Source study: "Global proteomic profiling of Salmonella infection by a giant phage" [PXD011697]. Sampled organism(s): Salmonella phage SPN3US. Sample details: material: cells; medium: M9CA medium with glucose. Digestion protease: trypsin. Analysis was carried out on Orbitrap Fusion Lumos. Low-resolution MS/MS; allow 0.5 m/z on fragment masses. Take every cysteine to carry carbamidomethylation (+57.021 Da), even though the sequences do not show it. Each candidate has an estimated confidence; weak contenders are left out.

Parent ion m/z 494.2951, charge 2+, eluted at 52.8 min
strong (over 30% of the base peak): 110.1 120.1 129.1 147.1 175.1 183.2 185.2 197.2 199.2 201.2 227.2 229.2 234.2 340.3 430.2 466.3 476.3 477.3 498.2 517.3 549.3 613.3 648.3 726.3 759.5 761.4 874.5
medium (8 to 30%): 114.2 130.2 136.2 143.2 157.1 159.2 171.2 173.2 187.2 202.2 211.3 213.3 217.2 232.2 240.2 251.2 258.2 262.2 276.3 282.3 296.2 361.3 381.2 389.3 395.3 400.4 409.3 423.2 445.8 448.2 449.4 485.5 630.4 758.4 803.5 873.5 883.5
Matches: {"LLLVTSEGR": "99%"}
Elemental formula: C43H78N12O14 | Calculated mass: 986.5760 Da | Mass error: -0.4 ppm | Measured neutral mass: 986.576 Da
Fragment annotation: 175.1 = y1, 232.2 = y2, 361.3 = y3, 448.2 = y4, 549.3 = y5, 648.3 = y6, 761.4 = y7, 381.2 = y7^2+, 874.5 = y8, 227.2 = b2, 340.3 = b3, 157.1 = y1-H2O, 199.2 = a2, 485.5 = parent-H2O^2+